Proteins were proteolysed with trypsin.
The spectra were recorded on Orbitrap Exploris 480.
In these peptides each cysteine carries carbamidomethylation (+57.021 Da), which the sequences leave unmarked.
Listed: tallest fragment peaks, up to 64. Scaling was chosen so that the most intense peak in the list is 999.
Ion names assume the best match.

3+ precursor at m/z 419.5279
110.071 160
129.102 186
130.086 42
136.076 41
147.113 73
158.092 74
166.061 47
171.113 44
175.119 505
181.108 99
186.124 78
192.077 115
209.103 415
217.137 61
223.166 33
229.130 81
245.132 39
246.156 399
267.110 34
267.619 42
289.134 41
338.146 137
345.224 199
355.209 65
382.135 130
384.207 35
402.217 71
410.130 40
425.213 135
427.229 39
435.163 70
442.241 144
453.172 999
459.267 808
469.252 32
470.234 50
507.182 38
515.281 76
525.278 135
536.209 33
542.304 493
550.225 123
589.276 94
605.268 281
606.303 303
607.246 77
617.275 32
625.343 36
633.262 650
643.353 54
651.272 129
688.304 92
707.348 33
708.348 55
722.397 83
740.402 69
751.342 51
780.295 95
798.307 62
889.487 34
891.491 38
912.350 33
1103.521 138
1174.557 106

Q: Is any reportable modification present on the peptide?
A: Yes, it carries oxidation on M7.

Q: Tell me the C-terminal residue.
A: R = arginine.

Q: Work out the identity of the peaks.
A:
y1 +R: 175.12
y2 +A: 246.16
y3 +V: 345.22
y4 +N: 459.27
y5 +M(+15.99): 606.30
y6 +T: 707.35
b2 +AH: 209.10
b3 +E: 338.15
b4 +D: 453.17
b5 +P: 550.23
b6 +T: 651.27
b7 +M(+15.99): 798.31
b8 +N: 912.35
y1-NH3: 158.09
y2-NH3: 229.13
y4-NH3: 442.24
y5-CH4SO: 542.30
y5-NH3: 589.28
y6-CH4SO: 643.35
y7-CH4SO: 740.40
b4-H2O: 435.16
b6-H2O: 633.26
b7-H2O: 780.30
a2: 181.11
internal-VA: 171.11
internal-HE: 267.11
internal-HED: 382.14
Imm-H: 110.07

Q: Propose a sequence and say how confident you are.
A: AHEDPTM(+15.99)NVAR, probability 99%

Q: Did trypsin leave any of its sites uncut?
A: No, none.

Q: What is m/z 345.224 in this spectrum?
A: m/z 345.224 is identified as y3, representing the last 3 residues (VAR), charge 1+.

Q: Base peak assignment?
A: Ion b4 is the peak at m/z 453.172: the first 4 residues (AHED), charge 1+.

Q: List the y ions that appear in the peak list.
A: y1, y2, y3, y4, y5 and y6.